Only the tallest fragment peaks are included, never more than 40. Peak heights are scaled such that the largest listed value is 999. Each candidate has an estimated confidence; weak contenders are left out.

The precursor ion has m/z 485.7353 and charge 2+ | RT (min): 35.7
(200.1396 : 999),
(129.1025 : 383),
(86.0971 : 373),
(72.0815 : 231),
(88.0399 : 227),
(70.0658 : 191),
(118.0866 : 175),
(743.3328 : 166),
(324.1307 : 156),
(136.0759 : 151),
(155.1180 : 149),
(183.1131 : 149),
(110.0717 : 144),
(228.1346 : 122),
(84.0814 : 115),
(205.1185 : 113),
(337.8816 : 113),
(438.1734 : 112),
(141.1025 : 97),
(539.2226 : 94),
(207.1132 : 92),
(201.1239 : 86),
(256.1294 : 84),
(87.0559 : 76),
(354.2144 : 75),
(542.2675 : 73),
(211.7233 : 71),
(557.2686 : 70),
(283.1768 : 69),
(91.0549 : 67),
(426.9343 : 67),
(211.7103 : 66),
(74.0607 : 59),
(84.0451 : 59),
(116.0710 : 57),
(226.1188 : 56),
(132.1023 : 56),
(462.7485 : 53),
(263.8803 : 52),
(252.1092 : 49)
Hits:
1) NIDAHNTSV [0.98]
Mods: none
Elemental formula: C39H63N13O16
Error: +4.6 ppm
Matched intensity: 55%
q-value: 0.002
Protein: Centrosomal protein of 192 kDa (CEP192, Q8TEP8)
Precursor neutral mass: 969.456 Da
Matched peaks:
- 118.0866: y1
- 205.1185: y2
- 557.2686: y5
- 743.3328: y7
- 228.1346: b2
- 87.0559: a1
- 200.1396: a2
- 252.1092: int(HN)
- 324.1307: int(DAH)
- 438.1734: int(DAHN)
- 72.0815: immonium V
- 74.0607: immonium T
- 86.0971: immonium L/I
- 88.0399: immonium D
- 110.0717: immonium H

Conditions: Material from Homo sapiens was analysed. The sample: strain: HAP1; material: cultured cells; extract: HLA class I immunopeptides (W6/32 immunoprecipitation). No protease digestion was performed before the peptides were measured. Recorded with HCD fragmentation (instrument: Q Exactive HF).